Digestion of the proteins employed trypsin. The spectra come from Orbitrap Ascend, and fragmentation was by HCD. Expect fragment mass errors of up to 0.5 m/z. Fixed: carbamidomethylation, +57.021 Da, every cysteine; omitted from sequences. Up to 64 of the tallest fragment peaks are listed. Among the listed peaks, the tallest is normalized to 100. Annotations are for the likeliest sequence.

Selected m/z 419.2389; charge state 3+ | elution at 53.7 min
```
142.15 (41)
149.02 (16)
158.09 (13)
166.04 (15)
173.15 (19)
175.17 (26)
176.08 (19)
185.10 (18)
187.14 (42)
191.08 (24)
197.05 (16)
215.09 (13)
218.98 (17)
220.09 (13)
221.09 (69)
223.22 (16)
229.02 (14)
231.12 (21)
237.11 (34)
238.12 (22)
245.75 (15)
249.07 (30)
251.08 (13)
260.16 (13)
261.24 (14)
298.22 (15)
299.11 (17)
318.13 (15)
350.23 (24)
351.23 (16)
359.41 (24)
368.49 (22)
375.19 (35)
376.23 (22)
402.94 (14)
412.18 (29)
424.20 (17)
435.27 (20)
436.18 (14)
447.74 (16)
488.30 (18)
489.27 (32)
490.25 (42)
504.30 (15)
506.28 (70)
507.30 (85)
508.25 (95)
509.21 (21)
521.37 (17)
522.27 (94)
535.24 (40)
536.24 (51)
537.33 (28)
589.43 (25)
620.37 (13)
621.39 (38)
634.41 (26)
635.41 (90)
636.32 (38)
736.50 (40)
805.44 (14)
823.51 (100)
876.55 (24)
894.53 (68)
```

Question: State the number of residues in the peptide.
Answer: Residues: 11.

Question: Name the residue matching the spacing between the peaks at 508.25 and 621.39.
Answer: The spacing of 113.14 matches leucine or isoleucine (L/I), whose residue mass is 113.08.

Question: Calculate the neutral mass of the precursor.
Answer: Neutral mass: 1254.695 Da; formula: (m/z − 1.00728) × 3.

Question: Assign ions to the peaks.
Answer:
  175.17 y1
  508.25 y4
  621.39 y5
  536.24 y9²⁺
  185.10 b2
  298.22 b3
  237.11 b5²⁺
  635.41 b6
  318.13 b6²⁺
  375.19 b7²⁺
  424.20 b8²⁺
  158.09 y1-NH3
  490.25 y4-H2O
  509.21 y4 M+1
  636.32 b6 M+1

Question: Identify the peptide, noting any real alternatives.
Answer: ALLSSYLVAYR
Assignment confidence: 0.99

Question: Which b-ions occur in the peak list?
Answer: b2, b3, b5, b6, b7 and b8.

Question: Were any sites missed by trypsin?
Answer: Zero.

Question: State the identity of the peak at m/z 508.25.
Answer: Peak m/z 508.25 -> y4: the last 4 residues (VAYR), charge 1+.